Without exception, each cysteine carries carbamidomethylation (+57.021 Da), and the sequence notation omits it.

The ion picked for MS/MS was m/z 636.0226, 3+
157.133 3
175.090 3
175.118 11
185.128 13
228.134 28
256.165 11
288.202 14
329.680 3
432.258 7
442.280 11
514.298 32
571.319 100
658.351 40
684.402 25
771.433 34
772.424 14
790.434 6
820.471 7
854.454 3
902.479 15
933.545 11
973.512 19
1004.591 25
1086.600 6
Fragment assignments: 175.118: y1; 288.202: y2; 514.298: y4; 571.319: y5; 684.402: y6; 771.433: y7; 902.479: y8; 973.512: y9; 1086.600: y10; 790.434: y15²⁺; 228.134: b3; 820.471: b9; 933.545: b10; 1004.591: b11; 157.133: int. AL-CO; 185.128: int. AL; 256.165: int. ALA
Interpretation: GGLVALTHALAMSLGPEIR, probability 99%
Elemental formula: C84H144N24O24S; Calculated monoisotopic mass: 1905.0506 Da; Error: -2.4 ppm; Explained intensity: 82%; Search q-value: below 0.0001; Species: Pseudomonas putida; Measured neutral mass: 1905.046 Da

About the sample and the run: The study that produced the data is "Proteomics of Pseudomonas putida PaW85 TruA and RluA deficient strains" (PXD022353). Sample source (organism): Pseudomonas putida KT2440. The sample: strain: PaW85 (KT2440 isogenic); material: whole cells; genotype: wild type; medium: M9 glucose + casamino acids; time: mid-log phase. The digesting enzyme was trypsin. The data come from LTQ Orbitrap XL.